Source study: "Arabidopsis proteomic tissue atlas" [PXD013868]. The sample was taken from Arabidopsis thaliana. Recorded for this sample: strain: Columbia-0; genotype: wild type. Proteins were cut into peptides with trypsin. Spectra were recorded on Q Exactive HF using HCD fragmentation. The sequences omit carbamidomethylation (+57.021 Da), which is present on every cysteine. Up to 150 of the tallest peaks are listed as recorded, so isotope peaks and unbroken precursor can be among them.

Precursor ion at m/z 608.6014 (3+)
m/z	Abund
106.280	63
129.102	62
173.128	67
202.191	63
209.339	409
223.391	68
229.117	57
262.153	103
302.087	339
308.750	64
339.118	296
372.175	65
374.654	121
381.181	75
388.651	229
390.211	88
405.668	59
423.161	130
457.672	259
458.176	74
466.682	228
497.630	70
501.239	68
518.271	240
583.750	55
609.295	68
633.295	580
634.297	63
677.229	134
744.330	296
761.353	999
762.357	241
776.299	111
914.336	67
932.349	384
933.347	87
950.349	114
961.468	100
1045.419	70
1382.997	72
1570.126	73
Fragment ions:
761.353,y6
633.295,y5
932.349,b9-H2O
339.118,b6^2
744.330,y6-NH3
762.357,y6 M+1
518.271,y4
388.651,b7^2
466.682,b9-H2O^2
677.229,b6
423.161,b8-H2O^2
950.349,b9
776.299,b7
262.153,y2
961.468,y8
390.211,y3
933.347,b9-H2O M+1
381.181,y6^2
1045.419,b10-H2O
501.239,y4-NH3
372.175,y6-H2O^2
634.297,y5 M+1
First choice: DHDHGDVSSIQDQQSR
Match probability: 99%
PTMs: none
Molecular formula: C71H110N26O31
Precursor error: -0.4 ppm
Share of listed intensity explained: 69%
Cleavages seen: 9 of 15
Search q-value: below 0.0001
Order taken from the database: D1-D6, S15-R16